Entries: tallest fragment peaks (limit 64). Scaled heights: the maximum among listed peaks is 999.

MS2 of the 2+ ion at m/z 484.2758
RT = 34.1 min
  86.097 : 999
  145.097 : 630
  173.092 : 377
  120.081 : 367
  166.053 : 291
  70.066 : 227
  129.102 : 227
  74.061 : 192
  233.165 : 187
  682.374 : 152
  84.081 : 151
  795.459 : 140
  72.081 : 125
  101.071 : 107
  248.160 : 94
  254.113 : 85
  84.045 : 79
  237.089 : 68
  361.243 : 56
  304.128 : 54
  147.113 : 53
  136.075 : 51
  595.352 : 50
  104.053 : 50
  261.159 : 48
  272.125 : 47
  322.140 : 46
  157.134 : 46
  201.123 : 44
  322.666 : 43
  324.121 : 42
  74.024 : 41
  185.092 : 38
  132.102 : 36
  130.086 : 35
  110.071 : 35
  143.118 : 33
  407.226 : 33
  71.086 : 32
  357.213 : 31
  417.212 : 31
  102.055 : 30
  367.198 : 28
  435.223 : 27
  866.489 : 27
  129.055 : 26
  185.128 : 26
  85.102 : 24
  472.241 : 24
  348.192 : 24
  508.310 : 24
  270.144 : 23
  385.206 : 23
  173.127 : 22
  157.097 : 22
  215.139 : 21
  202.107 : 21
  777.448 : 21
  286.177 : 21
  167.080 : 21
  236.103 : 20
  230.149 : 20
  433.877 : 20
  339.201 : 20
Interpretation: TALSSFLTK
Match probability: 0.99
Alternatives: n/a
Chemical formula: C44H74N10O14
Precursor mass error: -1.6 ppm
Explained intensity: 69%
Bonds covered: 7 of 8
Interpreted peaks:
147.113 → y1
248.160 → y2
361.243 → y3
508.310 → y4
682.374 → y6
795.459 → y7
866.489 → y8
173.092 → b2
286.177 → b3
129.102 → y1-H2O
130.086 → y1-NH3
230.149 → y2-H2O
777.448 → y7-H2O
74.061 → a1
145.097 → a2
157.134 → internal-AL-CO
173.127 → internal-LS-CO
185.128 → internal-AL
201.123 → internal-LS
215.139 → internal-LT
233.165 → internal-FL-CO
261.159 → internal-FL
304.128 → internal-SSF-H2O
322.140 → internal-SSF
348.192 → internal-SFL
435.223 → internal-LSSF
84.081 → immonium K-NH3
86.097 → immonium L/I
120.081 → immonium F

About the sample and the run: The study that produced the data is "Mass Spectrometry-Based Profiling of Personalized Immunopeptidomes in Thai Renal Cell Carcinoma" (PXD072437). In terms of species, the sample is from Homo sapiens. No protease step here; the peptides were measured undigested. Mass spectrometer: Q Exactive HF.